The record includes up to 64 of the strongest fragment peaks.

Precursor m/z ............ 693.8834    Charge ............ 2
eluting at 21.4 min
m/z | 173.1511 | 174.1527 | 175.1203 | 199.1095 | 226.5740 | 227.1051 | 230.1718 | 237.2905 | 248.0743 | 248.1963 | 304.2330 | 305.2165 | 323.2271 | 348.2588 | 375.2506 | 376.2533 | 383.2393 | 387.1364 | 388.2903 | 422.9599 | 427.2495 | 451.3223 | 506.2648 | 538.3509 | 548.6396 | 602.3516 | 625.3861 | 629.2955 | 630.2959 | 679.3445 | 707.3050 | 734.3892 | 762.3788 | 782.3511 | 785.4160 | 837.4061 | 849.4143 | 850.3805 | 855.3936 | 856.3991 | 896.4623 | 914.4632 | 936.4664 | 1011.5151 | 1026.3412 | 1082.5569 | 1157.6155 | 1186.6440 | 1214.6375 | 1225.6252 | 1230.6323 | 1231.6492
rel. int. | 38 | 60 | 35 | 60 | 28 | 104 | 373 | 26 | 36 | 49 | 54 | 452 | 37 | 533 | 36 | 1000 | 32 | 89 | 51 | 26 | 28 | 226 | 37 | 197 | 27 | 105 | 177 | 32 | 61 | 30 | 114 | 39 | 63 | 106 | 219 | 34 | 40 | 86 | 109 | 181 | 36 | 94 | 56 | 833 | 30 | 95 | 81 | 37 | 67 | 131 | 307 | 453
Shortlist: {"[+304.2071]-APEC[+57.0215]SSK[+304.2071]": 0.99}
Mods: a TMTpro tag on the N-terminus, carbamidomethylation on C4 and a TMTpro tag on K7
Chemical formula: C46[13C]14H101N11[15N]4O19S
Calculated monoisotopic mass: 1385.7470 Da
Precursor mass error: +3.8 ppm
Share of listed intensity explained: 59%
Cleavages seen: 6 of 6
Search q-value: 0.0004
Protein: Guided entry of tail-anchored proteins factor CAMLG (Camlg, P49070)
Residues the ladder does not order: none
Labelled peaks: 376.25 b1, 1011.52 y6, 348.26 a1, 305.22 tag ion, 451.32 y1, 785.42 y4, 538.35 y2, 625.39 y3, 602.35 b3, 227.11 internal-PE, 914.46 y5, 387.14 internal-PEC[+57.0215], 762.38 b4, 199.11 internal-PE-CO, 849.41 b5, 734.39 a4, 506.26 y6++

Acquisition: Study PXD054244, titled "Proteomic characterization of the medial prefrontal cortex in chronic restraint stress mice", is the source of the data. Sample: Mus musculus. Recorded for this sample: material: medial prefrontal cortex. Protease for the digest: trypsin. Instrument | Orbitrap Fusion Lumos.